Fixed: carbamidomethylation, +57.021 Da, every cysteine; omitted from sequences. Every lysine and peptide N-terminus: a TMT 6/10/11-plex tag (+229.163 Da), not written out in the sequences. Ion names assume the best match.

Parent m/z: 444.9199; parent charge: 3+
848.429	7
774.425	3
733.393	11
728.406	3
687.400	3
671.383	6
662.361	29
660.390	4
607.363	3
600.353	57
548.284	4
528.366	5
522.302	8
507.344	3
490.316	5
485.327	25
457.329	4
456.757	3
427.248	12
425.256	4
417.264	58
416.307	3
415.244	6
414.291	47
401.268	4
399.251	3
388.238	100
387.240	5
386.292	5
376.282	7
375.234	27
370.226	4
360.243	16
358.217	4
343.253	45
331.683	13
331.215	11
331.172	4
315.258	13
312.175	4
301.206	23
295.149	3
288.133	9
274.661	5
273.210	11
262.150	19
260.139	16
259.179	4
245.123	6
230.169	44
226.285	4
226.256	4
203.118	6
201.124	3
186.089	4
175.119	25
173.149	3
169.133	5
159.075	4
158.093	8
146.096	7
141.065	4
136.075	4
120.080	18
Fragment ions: 175.119 -> y1 +R, 262.150 -> y2 +S, 375.234 -> y3 +L, 522.302 -> y4 +F, 662.361 -> y6 +GT(-h2o), 331.683 -> y6^2+, 733.393 -> y7 +A, 848.429 -> y8 +D, 343.253 -> b1 +L, 414.291 -> b2 +A, 485.327 -> b3 +A, 600.353 -> b4 +D, 728.406 -> b6 +AG, 158.093 -> y1-NH3, 245.123 -> y2-NH3, 315.258 -> a1, 386.292 -> a2, 457.329 -> a3, 141.065 -> internal-GT(-h2o), 201.124 -> internal-LS, 288.133 -> internal-GT(-h2o)F, 120.080 -> immonium F, 230.169 -> intact tag
Leading candidate: LAADAGT(-h2o)FLSR, fairly confident
Molecular formula: C57[13C]4H98N15[15N]O17; Calculated monoisotopic mass: 1331.7400 Da; Mass error: -1.6 ppm; Intensity explained: 53%; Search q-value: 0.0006; Protein: Endophilin-B1 (SH3GLB1, Q9Y371); Organism: Homo sapiens; Neutral mass: 1331.738 Da; Order not shown by the fragments: none

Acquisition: This one is from Homo sapiens. Recorded for this sample: strain: SaOS-2; material: osteosarcoma cells; tmt mix: MST4 overexpression and empty vector control, three replicates each. The digesting enzyme was trypsin. Run on Orbitrap Fusion, fragmented with HCD.